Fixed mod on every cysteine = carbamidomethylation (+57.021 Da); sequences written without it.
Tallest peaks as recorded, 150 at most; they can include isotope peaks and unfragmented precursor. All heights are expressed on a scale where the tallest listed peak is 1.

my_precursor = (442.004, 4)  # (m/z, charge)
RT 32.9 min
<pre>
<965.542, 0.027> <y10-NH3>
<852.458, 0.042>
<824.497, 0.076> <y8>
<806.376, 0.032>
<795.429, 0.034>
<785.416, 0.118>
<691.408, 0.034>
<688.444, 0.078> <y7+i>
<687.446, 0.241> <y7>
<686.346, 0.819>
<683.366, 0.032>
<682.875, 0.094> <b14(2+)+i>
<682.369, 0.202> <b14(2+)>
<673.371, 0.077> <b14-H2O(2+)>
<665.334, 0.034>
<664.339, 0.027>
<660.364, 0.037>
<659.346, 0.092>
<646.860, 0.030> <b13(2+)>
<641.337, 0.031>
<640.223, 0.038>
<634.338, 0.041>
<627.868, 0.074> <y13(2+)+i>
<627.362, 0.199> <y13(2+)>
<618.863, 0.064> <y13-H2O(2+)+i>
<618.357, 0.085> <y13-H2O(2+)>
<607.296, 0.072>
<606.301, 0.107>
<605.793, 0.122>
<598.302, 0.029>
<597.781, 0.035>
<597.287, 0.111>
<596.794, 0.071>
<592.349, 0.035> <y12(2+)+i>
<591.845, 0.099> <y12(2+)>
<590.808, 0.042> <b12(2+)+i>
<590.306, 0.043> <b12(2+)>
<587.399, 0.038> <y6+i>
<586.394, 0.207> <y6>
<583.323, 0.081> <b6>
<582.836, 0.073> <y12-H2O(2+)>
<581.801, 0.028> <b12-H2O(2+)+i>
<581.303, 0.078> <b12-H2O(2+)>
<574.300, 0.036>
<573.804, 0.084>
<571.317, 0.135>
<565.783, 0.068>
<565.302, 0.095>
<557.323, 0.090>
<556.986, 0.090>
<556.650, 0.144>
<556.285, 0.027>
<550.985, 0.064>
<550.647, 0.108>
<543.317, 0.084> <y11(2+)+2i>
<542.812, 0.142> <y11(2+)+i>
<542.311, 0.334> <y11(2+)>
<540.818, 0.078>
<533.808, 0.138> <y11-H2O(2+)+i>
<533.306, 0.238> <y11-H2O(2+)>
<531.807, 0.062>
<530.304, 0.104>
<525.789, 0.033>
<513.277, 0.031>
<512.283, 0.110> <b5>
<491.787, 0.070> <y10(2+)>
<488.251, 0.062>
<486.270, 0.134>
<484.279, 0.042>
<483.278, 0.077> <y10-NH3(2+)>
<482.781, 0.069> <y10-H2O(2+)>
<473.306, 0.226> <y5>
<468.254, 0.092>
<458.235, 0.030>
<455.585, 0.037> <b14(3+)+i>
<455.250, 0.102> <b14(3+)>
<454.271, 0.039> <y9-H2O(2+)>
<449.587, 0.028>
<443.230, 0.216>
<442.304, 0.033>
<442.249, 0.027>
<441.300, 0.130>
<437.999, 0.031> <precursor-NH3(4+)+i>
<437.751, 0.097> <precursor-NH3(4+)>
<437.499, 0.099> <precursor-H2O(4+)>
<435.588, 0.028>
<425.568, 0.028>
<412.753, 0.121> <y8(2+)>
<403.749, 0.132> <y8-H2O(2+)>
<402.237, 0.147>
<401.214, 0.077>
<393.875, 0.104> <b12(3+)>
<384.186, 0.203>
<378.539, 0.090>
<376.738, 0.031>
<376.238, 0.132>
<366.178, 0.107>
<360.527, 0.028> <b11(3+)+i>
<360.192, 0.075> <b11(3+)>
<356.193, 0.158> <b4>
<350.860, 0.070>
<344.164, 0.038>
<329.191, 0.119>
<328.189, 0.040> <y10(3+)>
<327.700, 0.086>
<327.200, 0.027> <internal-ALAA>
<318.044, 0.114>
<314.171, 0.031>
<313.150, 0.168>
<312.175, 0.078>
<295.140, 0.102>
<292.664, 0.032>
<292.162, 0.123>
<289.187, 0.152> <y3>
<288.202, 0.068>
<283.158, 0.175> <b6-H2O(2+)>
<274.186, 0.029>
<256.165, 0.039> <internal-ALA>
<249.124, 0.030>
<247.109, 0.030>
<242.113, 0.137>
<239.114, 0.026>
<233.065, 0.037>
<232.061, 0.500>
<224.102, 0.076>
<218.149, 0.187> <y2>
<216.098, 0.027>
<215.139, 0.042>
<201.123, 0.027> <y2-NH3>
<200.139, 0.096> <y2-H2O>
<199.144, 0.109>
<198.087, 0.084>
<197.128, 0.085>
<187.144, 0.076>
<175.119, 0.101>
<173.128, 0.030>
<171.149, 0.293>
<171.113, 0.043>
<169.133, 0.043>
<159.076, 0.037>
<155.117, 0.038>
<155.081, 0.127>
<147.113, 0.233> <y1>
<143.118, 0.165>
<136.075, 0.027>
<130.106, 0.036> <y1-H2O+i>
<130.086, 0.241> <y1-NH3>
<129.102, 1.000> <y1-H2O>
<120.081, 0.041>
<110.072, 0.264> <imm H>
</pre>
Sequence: NGALRAVTGTHTLALAAK
Posterior probability: 90%
Chemical formula: C76H133N25O23 | Calculated mass: 1764.0006 Da | Matched intensity: 46% | Source protein: Translation initiation factor eIF2B subunit beta (EIF2B2, P49770) | Organism: Homo sapiens

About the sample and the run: organism=Homo sapiens. Fragmentation | HCD.